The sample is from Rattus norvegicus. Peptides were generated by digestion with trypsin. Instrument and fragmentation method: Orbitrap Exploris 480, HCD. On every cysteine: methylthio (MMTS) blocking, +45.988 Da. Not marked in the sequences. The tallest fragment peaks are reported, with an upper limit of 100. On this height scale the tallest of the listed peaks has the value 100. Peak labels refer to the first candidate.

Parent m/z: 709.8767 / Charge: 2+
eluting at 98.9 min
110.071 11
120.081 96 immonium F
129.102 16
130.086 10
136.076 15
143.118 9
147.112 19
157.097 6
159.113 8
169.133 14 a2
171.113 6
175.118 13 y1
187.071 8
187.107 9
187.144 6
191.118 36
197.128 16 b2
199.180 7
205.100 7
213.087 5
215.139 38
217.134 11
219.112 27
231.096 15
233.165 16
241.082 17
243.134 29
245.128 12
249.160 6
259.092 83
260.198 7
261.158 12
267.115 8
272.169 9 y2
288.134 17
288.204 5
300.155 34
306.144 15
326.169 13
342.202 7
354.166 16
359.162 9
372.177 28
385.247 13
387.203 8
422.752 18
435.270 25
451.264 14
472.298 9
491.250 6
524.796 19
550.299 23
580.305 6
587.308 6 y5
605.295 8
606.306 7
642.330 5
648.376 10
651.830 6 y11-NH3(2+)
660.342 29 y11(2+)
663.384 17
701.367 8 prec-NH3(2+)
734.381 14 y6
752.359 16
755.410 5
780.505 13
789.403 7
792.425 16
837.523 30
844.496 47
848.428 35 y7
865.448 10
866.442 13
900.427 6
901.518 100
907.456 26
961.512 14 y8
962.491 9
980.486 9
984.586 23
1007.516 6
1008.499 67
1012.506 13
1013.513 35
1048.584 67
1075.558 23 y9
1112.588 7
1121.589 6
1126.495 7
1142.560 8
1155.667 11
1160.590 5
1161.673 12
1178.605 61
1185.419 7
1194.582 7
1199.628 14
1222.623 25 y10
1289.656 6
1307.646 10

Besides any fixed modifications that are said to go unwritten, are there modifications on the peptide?
None to report.

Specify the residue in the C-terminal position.
Arginine, R.

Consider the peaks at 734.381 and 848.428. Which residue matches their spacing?
The interval measures 114.047 and matches asparagine (N), residue mass 114.043.

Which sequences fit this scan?
VPFNINFDSLPR, probability 0.99

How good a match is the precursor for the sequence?
Using the theoretical m/z of 709.8750, one obtains an error of +2.4 ppm.

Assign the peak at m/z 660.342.
m/z 660.342 is y11(2+): the last 11 residues (PFNINFDSLPR), charge 2+.

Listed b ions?
b2.

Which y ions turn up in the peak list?
y1, y2, y5, y6, y7, y8, y9, y10 and y11.